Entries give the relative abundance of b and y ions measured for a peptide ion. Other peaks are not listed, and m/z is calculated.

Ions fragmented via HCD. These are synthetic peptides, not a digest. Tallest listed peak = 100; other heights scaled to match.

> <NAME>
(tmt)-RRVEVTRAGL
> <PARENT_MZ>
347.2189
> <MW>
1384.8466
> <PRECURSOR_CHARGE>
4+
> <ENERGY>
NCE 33
mz               Rel. Int. (%)    assignment
257.50           100              b4^3
517.31           69               y5
132.10           44               y1
616.38           38               y6
181.46           36               b2^3
376.24           33               b7^3
485.80           31               b6^2
385.75           25               b4^2
418.92           25               b9^3
416.26           22               y4
189.12           20               y2
399.92           18               b8^3
324.20           15               b6^3
745.42           11               y7
271.69           9                b2^2
844.49           9                y8
193.64           5                b1^2
214.49           5                b3^3
290.52           5                b5^3
308.69           4                y6^2
321.22           4                b3^2
435.28           4                b5^2
500.80           4                y9^2
END

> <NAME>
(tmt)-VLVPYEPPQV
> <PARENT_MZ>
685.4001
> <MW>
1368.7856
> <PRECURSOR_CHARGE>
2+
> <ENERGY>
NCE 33
mz               Rel. Int. (%)    assignment
440.25           100              y4
541.39           78               b3
930.55           49               b6
343.20           25               y3
442.32           22               b2
801.51           11               b5
329.24           9                b1
246.14           3                y2
638.44           2                b4
1027.60          1                b7
END

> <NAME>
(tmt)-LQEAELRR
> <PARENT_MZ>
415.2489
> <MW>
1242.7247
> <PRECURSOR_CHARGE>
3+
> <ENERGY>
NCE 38
mz               Rel. Int. (%)    assignment
222.66           100              y3^2
175.12           72               y1
322.70           56               y5^2
343.25           47               b1
471.31           44               b2
600.36           32               b3
451.25           15               y7^2
671.39           10               b4
800.44           10               b5
535.31           9                b7^2
444.30           7                y3
573.35           6                y4
287.18           4                y4^2
644.38           4                y5
166.11           3                y2^2
331.22           3                y2
387.22           3                y6^2
773.43           3                y6
913.52           2                b6
901.48           1                y7
END

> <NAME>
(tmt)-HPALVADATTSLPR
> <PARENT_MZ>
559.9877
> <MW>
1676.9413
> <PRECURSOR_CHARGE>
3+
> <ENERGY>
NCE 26
mz               Rel. Int. (%)    assignment
324.71           100              b4^2
467.27           67               b7^2
374.24           50               b5^2
268.16           33               b3^2
409.76           33               b6^2
502.79           33               b8^2
535.32           33               b3
573.34           33               y5
648.40           33               b4
674.38           33               y6
860.45           33               y8
931.48           33               y9
175.12           17               y1
367.23           17               b1
472.29           17               y4
745.42           17               y7
END

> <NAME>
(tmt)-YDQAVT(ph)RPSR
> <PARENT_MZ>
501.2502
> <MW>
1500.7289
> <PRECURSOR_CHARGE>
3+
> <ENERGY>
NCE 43
mz               Rel. Int. (%)    assignment
508.26           100              b2
359.20           67               y3
636.32           48               b3
175.12           44               y1
393.23           24               b1
707.36           22               b4
258.16           8                y4^2
262.15           6                y2
180.11           2                y3^2
806.42           2                b5
END

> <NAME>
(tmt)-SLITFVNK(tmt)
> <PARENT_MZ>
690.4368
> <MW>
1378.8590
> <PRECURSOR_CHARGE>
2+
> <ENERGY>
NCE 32
mz               Rel. Int. (%)    assignment
837.50           100              y5
430.29           81               b2
543.37           81               b3
490.32           58               y2
317.20           50               b1
644.42           49               b4
736.46           47               y4
589.39           44               y3
950.59           42               y6
791.49           39               b5
890.55           37               b6
376.28           29               y1
1063.67          21               y7
1004.60          14               b7
END

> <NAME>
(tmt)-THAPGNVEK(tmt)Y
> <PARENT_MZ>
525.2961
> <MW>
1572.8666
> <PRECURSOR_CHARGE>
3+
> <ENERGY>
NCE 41
mz               Rel. Int. (%)    assignment
539.31           100              b3
468.28           85               b2
668.38           43               y3
331.22           25               b1
234.64           18               b2^2
404.22           16               b6^2
767.45           13               y4
938.51           13               y6
347.20           12               b5^2
270.16           9                b3^2
807.43           8                b6
881.49           7                y5
1035.57          4                y7
318.69           3                b4^2
693.39           3                b5
182.08           2                y1
453.75           2                b7^2
END

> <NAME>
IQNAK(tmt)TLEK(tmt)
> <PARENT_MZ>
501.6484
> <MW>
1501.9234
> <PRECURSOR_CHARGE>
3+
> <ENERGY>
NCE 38
mz               Rel. Int. (%)    assignment
631.40           100              y7^2
505.32           57               y2
376.28           37               y1
574.38           28               y6^2
538.86           26               y5^2
719.45           24               y4
242.15           20               b2
618.40           19               y3
695.43           17               y8^2
356.19           5                b3
427.23           2                b4
END

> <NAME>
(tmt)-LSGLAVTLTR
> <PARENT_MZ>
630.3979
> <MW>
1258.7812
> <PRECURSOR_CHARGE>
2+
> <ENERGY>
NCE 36
mz               Rel. Int. (%)    assignment
917.54           100              y9
671.43           76               b5
770.50           56               b6
871.55           53               b7
175.12           45               y1
343.25           33               b1
600.39           30               b4
830.51           28               y8
1085.68          23               b9
430.29           14               b2
487.31           14               b3
660.40           14               y6
984.63           12               b8
490.30           7                y4
773.49           7                y7
276.17           6                y2
589.37           6                y5
389.25           5                y3
END

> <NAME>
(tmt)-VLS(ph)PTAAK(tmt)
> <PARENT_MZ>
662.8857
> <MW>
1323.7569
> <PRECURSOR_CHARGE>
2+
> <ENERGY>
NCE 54
mz               Rel. Int. (%)    assignment
329.24           100              b1
376.28           35               y1
442.32           21               b2
447.31           21               y2
518.35           11               y3
619.40           4                y4
716.45           4                y5
END

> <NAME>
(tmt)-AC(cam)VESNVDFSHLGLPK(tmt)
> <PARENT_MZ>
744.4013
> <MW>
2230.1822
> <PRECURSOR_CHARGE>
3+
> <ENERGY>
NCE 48
mz               Rel. Int. (%)    assignment
473.33           100              y2
461.24           39               b2
689.35           32               b4
560.31           25               b3
376.28           23               y1
890.42           23               b6
1104.52          19               b8
301.21           18               b1
776.38           18               b5
643.43           15               y4
989.49           6                b7
756.52           5                y5
586.41           4                y3
1251.59          2                b9
END

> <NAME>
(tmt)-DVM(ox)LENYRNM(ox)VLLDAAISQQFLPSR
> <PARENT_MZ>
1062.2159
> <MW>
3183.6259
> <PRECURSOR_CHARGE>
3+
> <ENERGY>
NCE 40
mz               Rel. Int. (%)    assignment
1217.66          100              y11
345.20           58               b1
359.20           31               y3
1332.69          28               y12
175.12           24               y1
962.51           24               y8
444.27           23               b2
1146.63          21               y10
1445.77          17               y13
1075.59          15               y9
1558.86          12               y14
875.47           11               y7
472.29           10               y4
619.36           10               y5
723.39           10               y13^2
747.41           9                y6
591.30           7                b3
833.43           7                b5
947.47           6                b6
1055.53          6                b16^2
1657.93          6                y15
704.39           5                b4
813.89           5                b11^2
984.49           5                b14^2
262.15           3                y2
633.82           3                b8^2
870.44           3                b12^2
690.84           2                b9^2
END

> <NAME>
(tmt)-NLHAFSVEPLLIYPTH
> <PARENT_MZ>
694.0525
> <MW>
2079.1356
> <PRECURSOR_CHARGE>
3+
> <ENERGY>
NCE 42
mz               Rel. Int. (%)    assignment
297.68           100              b3^2
457.30           64               b2
156.08           60               y1
333.20           57               b4^2
354.18           45               y3
594.36           28               b3
344.21           22               b1
450.25           21               b6^2
665.39           18               b4
257.12           17               y2
406.73           15               b5^2
517.24           14               y4
564.31           11               b8^2
612.83           7                b9^2
812.46           7                b5
899.49           5                b6
1127.60          3                b8
477.28           2                y8^2
499.78           2                b7^2
630.32           2                y5
743.41           2                y6
998.56           2                b7
669.37           1                b10^2
953.55           1                y8
END